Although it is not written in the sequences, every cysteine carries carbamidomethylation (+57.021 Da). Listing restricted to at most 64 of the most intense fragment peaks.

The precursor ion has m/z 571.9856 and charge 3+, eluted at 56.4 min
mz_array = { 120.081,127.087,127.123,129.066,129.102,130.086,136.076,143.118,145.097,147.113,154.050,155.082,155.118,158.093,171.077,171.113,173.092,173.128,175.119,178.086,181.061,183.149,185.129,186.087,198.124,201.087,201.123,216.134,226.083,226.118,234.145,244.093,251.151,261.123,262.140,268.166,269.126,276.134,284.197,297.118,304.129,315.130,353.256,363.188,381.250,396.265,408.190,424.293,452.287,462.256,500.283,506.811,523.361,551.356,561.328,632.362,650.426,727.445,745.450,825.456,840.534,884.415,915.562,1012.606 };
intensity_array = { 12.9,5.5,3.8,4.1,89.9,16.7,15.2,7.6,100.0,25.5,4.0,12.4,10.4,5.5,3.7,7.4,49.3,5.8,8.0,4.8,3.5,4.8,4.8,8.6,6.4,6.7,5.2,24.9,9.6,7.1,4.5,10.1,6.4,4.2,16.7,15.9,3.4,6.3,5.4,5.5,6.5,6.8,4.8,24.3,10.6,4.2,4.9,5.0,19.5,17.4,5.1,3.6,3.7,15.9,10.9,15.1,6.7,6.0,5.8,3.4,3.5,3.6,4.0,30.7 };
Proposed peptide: TAENASKPGLLAVVTDK (almost certain)
Mods: none
Elemental formula: C74H128N20O26
Calculated monoisotopic mass: 1712.9309 Da
Precursor error: +2.4 ppm
Intensity explained: 78%
Bond coverage: 9 of 16
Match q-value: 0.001
Species: Treponema denticola
Residues the ladder does not order: T1-A2, E3-K7, P8-L10
Marked peaks: 129.102 y1-H2O | 130.086 y1-NH3 | 143.118 internal-GL-CO | 145.097 a2 | 147.113 y1 | 155.082 b2-H2O | 158.093 internal-NA-CO | 171.113 internal-GL | 173.092 b2 | 173.128 internal-VT-CO | 185.129 internal-LA | 186.087 internal-NA | 198.124 internal-SK-H2O | 201.087 internal-AE | 201.123 internal-VT | 216.134 internal-SK | 226.083 internal-EN-H2O | 244.093 internal-EN | 262.140 y2 | 268.166 internal-PGL | 284.197 internal-GLL | 297.118 internal-AEN-H2O | 315.130 internal-AEN | 363.188 y3 | 381.250 internal-PGLL | 452.287 internal-PGLLA | 462.256 y4 | 506.811 y10²⁺ | 551.356 internal-PGLLAV | 561.328 y5 | 632.362 y6 | 745.450 y7 | 1012.606 y10

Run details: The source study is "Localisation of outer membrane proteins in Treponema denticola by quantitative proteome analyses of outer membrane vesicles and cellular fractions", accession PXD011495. organism=Treponema denticola ATCC 35405. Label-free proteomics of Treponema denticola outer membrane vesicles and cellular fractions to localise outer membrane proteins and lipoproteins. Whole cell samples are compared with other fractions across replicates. Sample conditions: strain: ATCC 35405. Protease: trypsin. MS/MS on Q Exactive, fragmentation by HCD.